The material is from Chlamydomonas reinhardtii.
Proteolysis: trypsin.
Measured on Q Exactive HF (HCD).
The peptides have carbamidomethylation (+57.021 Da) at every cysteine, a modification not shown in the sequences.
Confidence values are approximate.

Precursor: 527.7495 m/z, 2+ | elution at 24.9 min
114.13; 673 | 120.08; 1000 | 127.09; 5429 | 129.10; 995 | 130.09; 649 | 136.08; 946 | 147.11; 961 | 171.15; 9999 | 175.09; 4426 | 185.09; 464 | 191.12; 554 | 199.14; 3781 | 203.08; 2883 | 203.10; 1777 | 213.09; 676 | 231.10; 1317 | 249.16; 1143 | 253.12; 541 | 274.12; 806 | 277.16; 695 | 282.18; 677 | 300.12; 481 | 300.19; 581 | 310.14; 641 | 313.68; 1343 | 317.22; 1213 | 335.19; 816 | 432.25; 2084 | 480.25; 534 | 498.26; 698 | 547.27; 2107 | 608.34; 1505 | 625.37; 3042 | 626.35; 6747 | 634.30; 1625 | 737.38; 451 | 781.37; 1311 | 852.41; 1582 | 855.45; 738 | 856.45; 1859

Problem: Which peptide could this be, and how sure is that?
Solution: AMAFSPDSTK
ID confidence: confident

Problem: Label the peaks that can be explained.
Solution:
147.11	y1 +K
335.19	y3 +ST
547.27	y5 +PD
634.30	y6 +S
781.37	y7 +F
852.41	y8 +A
203.08	b2 +AM
274.12	b3 +A
129.10	y1-H2O
130.09	y1-NH3
175.09	a2
300.12	int. SPD
120.08	F immonium
Probably mixed in: VVTEPPNGLK (2+), giving b2 199.14, b3 300.19, y3 317.22, y6 625.37, b7 737.38, y8 855.45